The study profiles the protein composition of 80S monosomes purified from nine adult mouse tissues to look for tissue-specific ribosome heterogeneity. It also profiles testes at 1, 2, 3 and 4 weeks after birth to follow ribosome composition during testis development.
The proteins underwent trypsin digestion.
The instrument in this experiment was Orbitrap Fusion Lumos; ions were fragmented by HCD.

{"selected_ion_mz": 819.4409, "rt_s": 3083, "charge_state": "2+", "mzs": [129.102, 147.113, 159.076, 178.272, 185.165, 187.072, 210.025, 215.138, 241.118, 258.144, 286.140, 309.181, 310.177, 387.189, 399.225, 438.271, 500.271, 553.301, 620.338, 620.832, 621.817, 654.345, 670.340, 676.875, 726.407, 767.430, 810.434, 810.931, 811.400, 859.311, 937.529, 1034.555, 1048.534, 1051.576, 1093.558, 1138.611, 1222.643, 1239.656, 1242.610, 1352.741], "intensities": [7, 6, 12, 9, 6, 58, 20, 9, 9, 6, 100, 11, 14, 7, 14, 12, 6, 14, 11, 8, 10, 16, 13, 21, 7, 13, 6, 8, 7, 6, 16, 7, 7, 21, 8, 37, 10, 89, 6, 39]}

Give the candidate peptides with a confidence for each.
DAVITSNGLLTDKYK, 99%

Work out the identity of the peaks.
129.10 [y1-H2O+]; 147.11 [y1+]; 159.08 [a2+]; 187.07 [b2+]; 215.14 [internal IT]; 258.14 [a3+]; 286.14 [b3+]; 310.18 [y2+]; 399.23 [b4+]; 438.27 [y3+]; 500.27 [b5+]; 553.30 [y4+]; 620.34 [y11++]; 654.35 [y5+]; 676.88 [y12++]; 726.41 [y13++]; 767.43 [y6+]; 810.43 [precursor-H2O++]; 810.93 [precursor-NH3++]; 937.53 [y8+]; 1034.56 [y9-NH3+]; 1051.58 [y9+]; 1138.61 [y10+]; 1239.66 [y11+]; 1352.74 [y12+]

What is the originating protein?
Alpha-aminoadipic semialdehyde synthase, mitochondrial (Aass, Q99K67), residues 446 to 460.

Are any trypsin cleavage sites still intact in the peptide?
1, located after K13.